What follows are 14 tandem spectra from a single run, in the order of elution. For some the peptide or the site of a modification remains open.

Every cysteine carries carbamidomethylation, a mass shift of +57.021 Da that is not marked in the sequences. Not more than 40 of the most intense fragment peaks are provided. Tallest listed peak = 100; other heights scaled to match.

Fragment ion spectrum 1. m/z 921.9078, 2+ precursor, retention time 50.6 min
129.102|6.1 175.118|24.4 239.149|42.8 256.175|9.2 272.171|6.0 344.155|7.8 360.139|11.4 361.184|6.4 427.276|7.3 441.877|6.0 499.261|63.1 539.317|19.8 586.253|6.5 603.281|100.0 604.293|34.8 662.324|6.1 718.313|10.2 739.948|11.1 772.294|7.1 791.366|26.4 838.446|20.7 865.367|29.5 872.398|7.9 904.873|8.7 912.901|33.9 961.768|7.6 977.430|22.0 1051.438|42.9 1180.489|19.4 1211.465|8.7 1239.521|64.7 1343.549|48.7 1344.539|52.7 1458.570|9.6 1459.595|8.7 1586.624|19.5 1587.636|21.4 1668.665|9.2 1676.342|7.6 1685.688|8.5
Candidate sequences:
* VRQDYEGEFDNQGER isolated at M+1 (prob. 99%)
Modifications: none | Chemical formula: C76H112N24O30 | Cleavages seen: 10 of 14 | Residues whose order the peaks leave open: V1-R2, G7-E8, N11-Q12, G13-E14
Annotated peaks:
- 175.118: y(1)
- 239.149: b(2)-NH3
- 256.175: b(2)
- 344.155: y(3)-NH3
- 361.184: y(3)
- 499.261: b(4)
- 586.253: y(5)-NH3
- 603.281: y(5)
- 662.324: b(5)
- 718.313: y(6)
- 791.366: b(6)
- 865.367: y(7)
- 977.430: b(8)
- 1051.438: y(9)
- 1180.489: y(10)
- 1239.521: b(10)
- 1343.549: y(11)
- 1458.570: y(12)
- 1586.624: y(13)
- 1587.636: y(13) isotope

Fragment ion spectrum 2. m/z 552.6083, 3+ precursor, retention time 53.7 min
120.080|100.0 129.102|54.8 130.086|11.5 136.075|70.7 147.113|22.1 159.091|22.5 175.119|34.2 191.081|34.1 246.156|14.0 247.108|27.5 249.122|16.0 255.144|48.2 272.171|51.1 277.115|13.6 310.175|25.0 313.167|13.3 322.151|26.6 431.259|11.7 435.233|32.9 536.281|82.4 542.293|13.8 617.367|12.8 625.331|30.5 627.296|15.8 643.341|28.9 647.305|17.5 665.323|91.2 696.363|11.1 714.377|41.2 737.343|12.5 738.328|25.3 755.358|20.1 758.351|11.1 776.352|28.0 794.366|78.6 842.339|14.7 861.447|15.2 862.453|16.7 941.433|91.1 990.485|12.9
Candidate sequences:
* KVEGQTAFEETYPR isolated at M+1 (prob. 99%)
Modifications: none | Chemical formula: C73H111N19O25 | Cleavages seen: 9 of 13 | Protein: Protein SSUH2 homolog (MEDL_7578, A0A8S3QBH7) | Residues whose order the peaks leave open: K1-Q5
Annotated peaks:
- 120.080: immonium F
- 136.075: immonium Y
- 175.119: y(1)
- 249.122: int(FE-CO)
- 255.144: y(2)-NH3
- 272.171: y(2)
- 277.115: int(FE)
- 313.167: b(6)-H2O 2+
- 435.233: y(3)
- 536.281: y(4)
- 542.293: b(5)
- 625.331: b(6)-H2O
- 643.341: b(6)
- 665.323: y(5)
- 696.363: b(7)-H2O
- 714.377: b(7)
- 776.352: y(6)-H2O
- 794.366: y(6)
- 861.447: b(8)
- 862.453: b(8) isotope
- 941.433: y(7)
- 990.485: b(9)

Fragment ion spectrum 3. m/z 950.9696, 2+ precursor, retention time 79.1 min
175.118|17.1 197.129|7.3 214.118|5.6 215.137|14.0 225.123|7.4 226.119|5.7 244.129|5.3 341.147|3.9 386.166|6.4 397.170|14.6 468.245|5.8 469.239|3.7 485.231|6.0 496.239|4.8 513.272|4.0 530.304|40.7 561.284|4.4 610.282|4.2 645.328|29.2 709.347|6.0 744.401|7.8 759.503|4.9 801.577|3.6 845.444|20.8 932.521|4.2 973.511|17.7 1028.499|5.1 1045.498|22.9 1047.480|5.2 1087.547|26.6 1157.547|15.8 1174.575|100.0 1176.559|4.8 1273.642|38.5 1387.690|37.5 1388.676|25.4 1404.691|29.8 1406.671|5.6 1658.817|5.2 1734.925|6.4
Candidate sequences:
* EIN(deam)GVNVSNQTVDNLQR (prob. 99%)
Modifications: deamidation on N3 | Chemical formula: C77H129N25O31 | Cleavages seen: 11 of 16 | Protein: CASK (MEDL_45082, A0A8S3TFD3) | Residues whose order the peaks leave open: E1-I2, N3-V5, N14-Q16
Annotated peaks:
- 175.118: y(1)
- 214.118: int(VN)
- 215.137: a(2)
- 225.123: b(2)-H2O
- 386.166: int(N(deam)GVN)
- 397.170: b(4)-H2O
- 496.239: b(5)-H2O
- 513.272: y(4)-NH3
- 530.304: y(4)
- 610.282: b(6)-H2O
- 645.328: y(5)
- 709.347: b(7)-H2O
- 744.401: y(6)
- 845.444: y(7)
- 973.511: y(8)
- 1087.547: y(9)
- 1157.547: b(11)
- 1174.575: y(10)
- 1273.642: y(11)
- 1387.690: y(12)
- 1658.817: y(15)

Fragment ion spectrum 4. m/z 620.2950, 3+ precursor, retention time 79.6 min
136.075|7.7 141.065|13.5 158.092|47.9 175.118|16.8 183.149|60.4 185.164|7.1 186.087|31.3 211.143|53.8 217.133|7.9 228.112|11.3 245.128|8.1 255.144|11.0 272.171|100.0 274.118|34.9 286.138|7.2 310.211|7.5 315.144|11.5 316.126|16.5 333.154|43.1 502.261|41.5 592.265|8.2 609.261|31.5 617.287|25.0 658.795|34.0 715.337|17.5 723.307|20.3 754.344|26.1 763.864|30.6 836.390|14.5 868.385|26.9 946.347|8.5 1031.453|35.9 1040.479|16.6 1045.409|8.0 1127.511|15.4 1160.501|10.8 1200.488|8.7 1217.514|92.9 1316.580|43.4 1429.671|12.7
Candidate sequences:
* NAFPLVGEYNHDTEPR (prob. 75%)
Annotated peaks:
- 136.075: immonium Y
- 158.092: a(2)
- 175.118: y(1)
- 183.149: int(PL-CO)
- 186.087: b(2)
- 211.143: int(PL)
- 217.133: int(FP-CO)
- 245.128: int(FP)
- 255.144: y(2)-NH3
- 272.171: y(2)
- 286.138: int(VGE)
- 310.211: int(PLV)
- 315.144: b(3)-H2O
- 316.126: b(3)-NH3
- 333.154: b(3)
- 502.261: y(4)
- 609.261: y(10) 2+
- 617.287: y(5)
- 658.795: y(11) 2+
- 715.337: y(12) 2+
- 754.344: y(6)
- 763.864: y(13) 2+
- 868.385: y(7)
- 1031.453: y(8)
- 1160.501: y(9)
- 1200.488: y(10)-NH3
- 1217.514: y(10)
- 1316.580: y(11)
- 1429.671: y(12)

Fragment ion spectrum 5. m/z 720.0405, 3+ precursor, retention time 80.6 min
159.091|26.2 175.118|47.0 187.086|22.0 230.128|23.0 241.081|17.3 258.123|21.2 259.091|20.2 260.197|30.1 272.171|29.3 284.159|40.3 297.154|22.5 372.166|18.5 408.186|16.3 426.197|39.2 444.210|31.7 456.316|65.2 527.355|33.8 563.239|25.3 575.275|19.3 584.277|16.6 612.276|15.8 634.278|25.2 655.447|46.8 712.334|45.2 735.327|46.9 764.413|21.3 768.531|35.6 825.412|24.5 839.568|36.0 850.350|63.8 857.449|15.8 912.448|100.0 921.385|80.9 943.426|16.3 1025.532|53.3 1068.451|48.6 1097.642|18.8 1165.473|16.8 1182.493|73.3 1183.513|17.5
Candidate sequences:
* EGKEWTAEEEEALKAPVIK isolated at M+1 (prob. 99%)
Modifications: none | Chemical formula: C96H153N23O33 | Cleavages seen: 9 of 18 | Residues whose order the peaks leave open: E1-E4, T6-E9, P16-V17, I18-K19
Annotated peaks:
- 159.091: immonium W
- 260.197: y(2)
- 297.154: b(3)-H2O
- 426.197: b(4)-H2O
- 444.210: b(4)
- 456.316: y(4)
- 527.355: y(5)
- 612.276: b(5)-H2O
- 655.447: y(6)
- 764.413: y(14) 2+
- 768.531: y(7)
- 839.568: y(8)
- 857.449: y(15) 2+
- 1097.642: y(10)

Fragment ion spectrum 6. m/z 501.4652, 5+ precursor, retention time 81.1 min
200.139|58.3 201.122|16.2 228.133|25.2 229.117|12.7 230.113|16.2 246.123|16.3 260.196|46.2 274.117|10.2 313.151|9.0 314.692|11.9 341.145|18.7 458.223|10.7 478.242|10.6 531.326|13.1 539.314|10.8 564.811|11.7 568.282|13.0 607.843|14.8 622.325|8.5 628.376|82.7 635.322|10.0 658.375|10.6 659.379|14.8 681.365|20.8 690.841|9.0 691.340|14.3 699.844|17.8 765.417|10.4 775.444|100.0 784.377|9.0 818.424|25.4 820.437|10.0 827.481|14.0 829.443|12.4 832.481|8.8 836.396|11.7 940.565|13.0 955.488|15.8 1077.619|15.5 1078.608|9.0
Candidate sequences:
* VETGALSWENTVHHIARPGADIK isolated at M+2 (prob. 90%)
Modifications: none | Chemical formula: C110H173N33O34 | Cleavages seen: 8 of 22 | Residues whose order the peaks leave open: V1-E2, T3-A5, L6-W8, E9-V12, A16-D21, I22-K23
Annotated peaks:
- 201.122: a(2)
- 229.117: b(2)
- 230.113: int(TGA)
- 260.196: y(2)
- 341.145: int(PGAD)
- 458.223: b(5)
- 539.314: y(10) 2+
- 607.843: y(11) 2+
- 820.437: y(15)-H2O 2+
- 827.481: y(8)
- 829.443: y(15) 2+
- 940.565: y(9)
- 1077.619: y(10)

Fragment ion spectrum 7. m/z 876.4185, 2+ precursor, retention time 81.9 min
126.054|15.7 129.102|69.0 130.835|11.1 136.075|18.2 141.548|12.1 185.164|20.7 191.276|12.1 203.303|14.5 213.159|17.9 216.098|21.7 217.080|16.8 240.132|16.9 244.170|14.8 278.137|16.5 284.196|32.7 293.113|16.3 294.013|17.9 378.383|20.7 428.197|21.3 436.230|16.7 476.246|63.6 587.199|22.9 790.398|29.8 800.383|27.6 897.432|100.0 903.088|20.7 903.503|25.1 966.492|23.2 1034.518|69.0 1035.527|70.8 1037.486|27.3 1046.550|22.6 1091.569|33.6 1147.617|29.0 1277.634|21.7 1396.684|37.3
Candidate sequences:
* DTSGNEIMINSISNQK isolated at M+1 (prob. 90%)
Modifications: none | Chemical formula: C70H119N21O29S | Cleavages seen: 6 of 15 | Protein: SLK (MEDL_49682, A0A8S3U181) | Residues whose order the peaks leave open: D1-T2, S3-E6, N10-I12, S13-K16
Annotated peaks:
- 129.102: y(1)-H2O
- 217.080: b(2)
- 476.246: y(4)
- 587.199: b(6)-NH3
- 790.398: y(7)
- 903.503: y(8)
- 1034.518: y(9)
- 1035.527: y(9) isotope
- 1147.617: y(10)

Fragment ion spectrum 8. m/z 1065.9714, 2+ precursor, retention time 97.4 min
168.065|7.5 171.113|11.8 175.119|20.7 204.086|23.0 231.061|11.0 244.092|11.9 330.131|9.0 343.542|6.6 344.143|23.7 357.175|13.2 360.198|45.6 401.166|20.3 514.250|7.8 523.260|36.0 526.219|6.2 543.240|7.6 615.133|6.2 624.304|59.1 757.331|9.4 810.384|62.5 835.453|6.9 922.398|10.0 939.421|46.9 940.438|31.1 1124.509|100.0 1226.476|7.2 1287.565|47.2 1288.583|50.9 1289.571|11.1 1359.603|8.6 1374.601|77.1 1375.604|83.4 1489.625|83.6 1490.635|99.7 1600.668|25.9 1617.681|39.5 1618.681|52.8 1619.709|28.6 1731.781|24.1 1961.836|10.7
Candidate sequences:
* AVN(deam)DLQDSYGQEWTYGQR (prob. 98%)
Modifications: deamidation on N3 | Chemical formula: C92H131N25O34 | Cleavages seen: 13 of 17 | Residues whose order the peaks leave open: A1-V2, N3-D4, G10-Q11, G16-Q17
Annotated peaks:
- 171.113: b(2)
- 175.119: y(1)
- 231.061: int(N(deam)D)
- 244.092: int(QD)
- 344.143: int(N(deam)DL)
- 357.175: int(DLQ)
- 360.198: y(3)
- 401.166: b(4)
- 514.250: b(5)
- 523.260: y(4)
- 624.304: y(5)
- 757.331: b(7)
- 810.384: y(6)
- 922.398: y(7)-NH3
- 939.421: y(7)
- 1124.509: y(9)
- 1287.565: y(10)
- 1374.601: y(11)
- 1375.604: y(11) isotope
- 1489.625: y(12)
- 1490.635: y(12) isotope
- 1600.668: y(13)-NH3
- 1617.681: y(13)
- 1618.681: y(13) isotope

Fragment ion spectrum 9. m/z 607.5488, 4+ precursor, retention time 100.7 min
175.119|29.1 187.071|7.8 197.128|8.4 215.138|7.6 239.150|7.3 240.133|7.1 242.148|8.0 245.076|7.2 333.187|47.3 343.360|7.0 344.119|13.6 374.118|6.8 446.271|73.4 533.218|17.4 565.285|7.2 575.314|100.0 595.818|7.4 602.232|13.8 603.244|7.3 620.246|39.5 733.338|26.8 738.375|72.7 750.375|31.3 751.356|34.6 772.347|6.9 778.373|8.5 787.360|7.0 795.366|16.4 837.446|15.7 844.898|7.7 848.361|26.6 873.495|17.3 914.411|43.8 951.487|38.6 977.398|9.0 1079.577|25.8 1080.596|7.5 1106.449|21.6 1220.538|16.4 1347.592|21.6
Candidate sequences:
* KSSDDSLDEELQKNVYELSAR isolated at M+1 (prob. 99%)
Modifications: none | Chemical formula: C101H164N28O41 | Cleavages seen: 14 of 20 | Protein: Uncharacterized protein (MEDL_12583, A0A8S3QXK3) | Residues whose order the peaks leave open: K1-D5, L11-Q12, S19-A20
Annotated peaks:
- 175.119: y(1)
- 242.148: int(LQ)
- 245.076: int(DE)
- 333.187: y(3)
- 374.118: int(DEE)
- 446.271: y(4)
- 533.218: b(5)
- 565.285: y(14) 3+
- 575.314: y(5)
- 595.818: y(10)-NH3 2+
- 602.232: b(6)-H2O
- 620.246: b(6)
- 733.338: b(7)
- 738.375: y(6)
- 751.356: b(20) 3+
- 795.366: b(14) 2+
- 837.446: y(7)
- 844.898: b(15) 2+
- 848.361: b(8)
- 951.487: y(8)
- 977.398: b(9)
- 1079.577: y(9)
- 1106.449: b(10)
- 1347.592: b(12)

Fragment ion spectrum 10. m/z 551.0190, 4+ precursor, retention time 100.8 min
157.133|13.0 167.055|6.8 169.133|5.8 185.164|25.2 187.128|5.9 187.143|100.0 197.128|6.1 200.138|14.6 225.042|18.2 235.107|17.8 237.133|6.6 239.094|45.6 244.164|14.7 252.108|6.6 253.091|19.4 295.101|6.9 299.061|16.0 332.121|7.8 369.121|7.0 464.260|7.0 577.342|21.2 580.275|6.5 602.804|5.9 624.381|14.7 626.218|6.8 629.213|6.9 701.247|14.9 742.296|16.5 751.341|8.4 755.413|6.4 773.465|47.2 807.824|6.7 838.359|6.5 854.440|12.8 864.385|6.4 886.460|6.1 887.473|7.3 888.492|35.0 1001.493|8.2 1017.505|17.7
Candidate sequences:
* TIIVHDDGNSFDMMHNLIK isolated at M+1 (prob. 90%)
Modifications: none | Chemical formula: C95H150N26O30S2 | Cleavages seen: 6 of 18 | Protein: HLCS (MEDL_61780, A0A8S3V5B8) | Residues whose order the peaks leave open: T1-F11, L17-K19
Annotated peaks:
- 187.143: y(3) 2+
- 197.128: b(2)-H2O
- 244.164: y(4) 2+
- 624.381: y(5)
- 755.413: y(6)
- 886.460: y(7)
- 1001.493: y(8)

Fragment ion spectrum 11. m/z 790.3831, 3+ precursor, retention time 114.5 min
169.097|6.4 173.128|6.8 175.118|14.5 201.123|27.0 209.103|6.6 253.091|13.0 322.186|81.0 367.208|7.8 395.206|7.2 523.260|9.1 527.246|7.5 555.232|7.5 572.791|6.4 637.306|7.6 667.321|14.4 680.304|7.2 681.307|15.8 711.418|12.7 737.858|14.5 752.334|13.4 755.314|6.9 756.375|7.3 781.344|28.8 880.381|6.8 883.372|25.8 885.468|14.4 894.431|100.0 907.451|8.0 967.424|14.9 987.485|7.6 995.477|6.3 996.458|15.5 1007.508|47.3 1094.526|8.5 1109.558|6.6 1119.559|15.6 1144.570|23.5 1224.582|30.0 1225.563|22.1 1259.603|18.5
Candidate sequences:
* VSAHCAEQLLDHIITNEDFR isolated at M+1 (prob. 99%)
Modifications: only the fixed ones | Chemical formula: C101H158N30O34S | Cleavages seen: 13 of 19 | Residues whose order the peaks leave open: V1-H4, A6-E7, N16-D18
Annotated peaks:
- 169.097: b(2)-H2O
- 175.118: y(1)
- 209.103: int(AH)
- 253.091: int(DH)
- 322.186: y(2)
- 367.208: a(4)
- 395.206: b(4)
- 555.232: b(5)
- 572.791: y(9) 2+
- 680.304: y(5)
- 681.307: b(12) 2+
- 737.858: b(13) 2+
- 755.314: b(7)
- 781.344: y(6)
- 883.372: b(8)
- 894.431: y(7)
- 907.451: y(15) 2+
- 987.485: y(16) 2+
- 996.458: b(9)
- 1007.508: y(8)
- 1109.558: b(10)
- 1144.570: y(9)
- 1224.582: b(11)
- 1259.603: y(10)

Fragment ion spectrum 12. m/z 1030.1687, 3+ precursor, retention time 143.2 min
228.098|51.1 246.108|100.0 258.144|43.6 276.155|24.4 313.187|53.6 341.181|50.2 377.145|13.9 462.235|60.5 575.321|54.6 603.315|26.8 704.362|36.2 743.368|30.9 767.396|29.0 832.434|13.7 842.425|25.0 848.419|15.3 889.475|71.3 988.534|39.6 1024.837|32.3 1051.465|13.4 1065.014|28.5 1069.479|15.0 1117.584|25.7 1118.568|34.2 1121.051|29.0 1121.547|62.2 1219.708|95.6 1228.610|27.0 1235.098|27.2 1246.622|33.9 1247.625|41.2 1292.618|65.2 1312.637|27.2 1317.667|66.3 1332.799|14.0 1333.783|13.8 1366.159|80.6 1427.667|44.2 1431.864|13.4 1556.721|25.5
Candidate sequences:
* SGTIFDNILITDDESKAEEVGKELWEK, carrying a sodium ion in place of a proton (+21.982 Da) at an undetermined site (prob. 90%)
Protein: Calreticulin (MEDL_18512, A0A8S3R7D4)
Annotated peaks:
- 228.098: b(3)-H2O
- 246.108: b(3)
- 258.144: y(2)-H2O
- 276.155: y(2)
- 341.181: b(4)-H2O
- 377.145: int(FDN)
- 462.235: y(3)
- 575.321: y(4)
- 704.362: y(5)
- 848.419: b(8)
- 889.475: y(7)
- 988.534: y(8)
- 1117.584: y(9)
- 1121.051: y(19) 2+
- 1121.547: y(19) 2+ isotope
- 1228.610: y(10)-H2O
- 1246.622: y(10)
- 1247.625: y(10) isotope
- 1312.637: b(12)
- 1317.667: y(11)
- 1427.667: b(13)
- 1556.721: b(14)

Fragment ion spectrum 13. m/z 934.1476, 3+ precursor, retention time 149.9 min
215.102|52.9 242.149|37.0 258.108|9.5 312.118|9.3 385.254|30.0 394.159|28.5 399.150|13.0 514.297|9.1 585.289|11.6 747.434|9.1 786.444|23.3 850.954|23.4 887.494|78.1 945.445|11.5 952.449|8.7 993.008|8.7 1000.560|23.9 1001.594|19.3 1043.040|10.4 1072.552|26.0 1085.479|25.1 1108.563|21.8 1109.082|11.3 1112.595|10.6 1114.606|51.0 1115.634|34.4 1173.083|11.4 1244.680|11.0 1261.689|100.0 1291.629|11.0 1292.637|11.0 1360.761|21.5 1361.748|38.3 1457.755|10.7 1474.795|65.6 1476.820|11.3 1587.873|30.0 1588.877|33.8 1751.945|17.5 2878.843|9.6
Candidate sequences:
* DVLQEAYTEYLNVFNITSGKEPIR isolated at M+1 (prob. 98%)
Modifications: none | Chemical formula: C126H195N31O41 | Cleavages seen: 13 of 23 | Protein: Uncharacterized protein (MEDL_38907, A0A8S3T4K1) | Residues whose order the peaks leave open: D1-V2, L3-E5, Y7-Y10, S18-K20, P22-R24
Annotated peaks:
- 215.102: b(2)
- 242.149: int(LQ)
- 258.108: int(QE)
- 385.254: y(3)
- 394.159: int(YTE)
- 514.297: y(4)
- 585.289: b(5)
- 786.444: y(7)
- 887.494: y(8)
- 1000.560: y(9)
- 1072.552: y(18) 2+
- 1114.606: y(10)
- 1261.689: y(11)
- 1360.761: y(12)
- 1457.755: y(13)-NH3
- 1474.795: y(13)
- 1587.873: y(14)
- 1588.877: y(14) isotope

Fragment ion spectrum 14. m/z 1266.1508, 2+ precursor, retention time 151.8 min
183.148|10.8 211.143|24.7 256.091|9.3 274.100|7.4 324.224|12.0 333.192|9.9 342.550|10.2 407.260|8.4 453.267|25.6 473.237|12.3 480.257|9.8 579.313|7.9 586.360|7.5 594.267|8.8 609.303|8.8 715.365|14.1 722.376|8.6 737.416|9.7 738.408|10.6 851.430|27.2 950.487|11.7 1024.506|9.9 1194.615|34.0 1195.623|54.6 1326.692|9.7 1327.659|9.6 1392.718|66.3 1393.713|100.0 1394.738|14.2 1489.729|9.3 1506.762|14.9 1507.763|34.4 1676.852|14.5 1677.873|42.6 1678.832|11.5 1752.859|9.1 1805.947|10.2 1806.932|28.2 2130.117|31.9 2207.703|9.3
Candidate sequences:
* DSAQPLLEGLNPTPFVEIEFWK isolated at M+1 (prob. 98%)
Modifications: none | Chemical formula: C119H176N26O35 | Cleavages seen: 11 of 21 | Residues whose order the peaks leave open: D1-A3, Q4-E8, G9-L10, P12-T13, P14-F15, W21-K22
Annotated peaks:
- 256.091: b(3)-H2O
- 274.100: b(3)
- 333.192: y(2)
- 453.267: int(PLLE)
- 473.237: int(PFVE)
- 480.257: y(3)
- 609.303: y(4)
- 715.365: int(PFVEIE)
- 722.376: y(5)
- 851.430: y(6)
- 950.487: y(7)
- 1194.615: y(9)
- 1195.623: y(9) isotope
- 1392.718: y(11)
- 1393.713: y(11) isotope
- 1489.729: y(12)-NH3
- 1506.762: y(12)
- 1507.763: y(12) isotope
- 1676.852: y(14)

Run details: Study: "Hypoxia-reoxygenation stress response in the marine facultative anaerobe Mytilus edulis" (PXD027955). The sample analysed here came from Mytilus edulis. The sample: material: digestive gland mitochondria; extract: phosphoprotein enrichment; treatment: hypoxia-reoxygenation (10 min anoxia, 15 min reoxygenation). Digestion: trypsin. Instrument: Q Exactive.